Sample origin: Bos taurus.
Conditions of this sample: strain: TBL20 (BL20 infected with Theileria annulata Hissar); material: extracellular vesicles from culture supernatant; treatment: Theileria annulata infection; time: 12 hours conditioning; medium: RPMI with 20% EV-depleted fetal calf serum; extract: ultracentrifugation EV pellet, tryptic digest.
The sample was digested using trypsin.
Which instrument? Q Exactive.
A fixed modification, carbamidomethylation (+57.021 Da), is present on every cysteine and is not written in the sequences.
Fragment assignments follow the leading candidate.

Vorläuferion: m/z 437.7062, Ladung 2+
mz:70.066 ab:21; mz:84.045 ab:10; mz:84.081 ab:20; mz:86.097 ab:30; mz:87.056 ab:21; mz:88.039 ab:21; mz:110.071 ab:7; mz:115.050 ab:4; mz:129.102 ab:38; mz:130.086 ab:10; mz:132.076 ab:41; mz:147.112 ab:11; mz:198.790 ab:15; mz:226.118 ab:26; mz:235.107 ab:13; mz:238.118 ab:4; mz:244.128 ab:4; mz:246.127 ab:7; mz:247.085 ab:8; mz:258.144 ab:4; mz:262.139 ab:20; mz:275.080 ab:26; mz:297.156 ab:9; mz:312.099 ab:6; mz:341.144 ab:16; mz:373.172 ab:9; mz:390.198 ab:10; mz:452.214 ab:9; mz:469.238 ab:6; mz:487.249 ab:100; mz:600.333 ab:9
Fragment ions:
487.25 → y4
129.10 → y1-H2O
86.10 → immonium L/I
275.08 → b2
226.12 → int(PQ)
88.04 → immonium D
87.06 → a1
70.07 → immonium P
84.08 → immonium K-NH3
262.14 → y2
341.14 → int(PQD)
147.11 → y1
84.05 → immonium Q-NH3
390.20 → y3
130.09 → y1-NH3
600.33 → y5
373.17 → y3-NH3
247.09 → a2
469.24 → y4-H2O
244.13 → y4++
Candidates, best first:
#1 NCIPQDK, very high, 99%
Modifications: only the fixed ones
Elemental formula: C35H59N11O13S
Monoisotopic mass: 873.4015 Da
Mass error: -4.1 ppm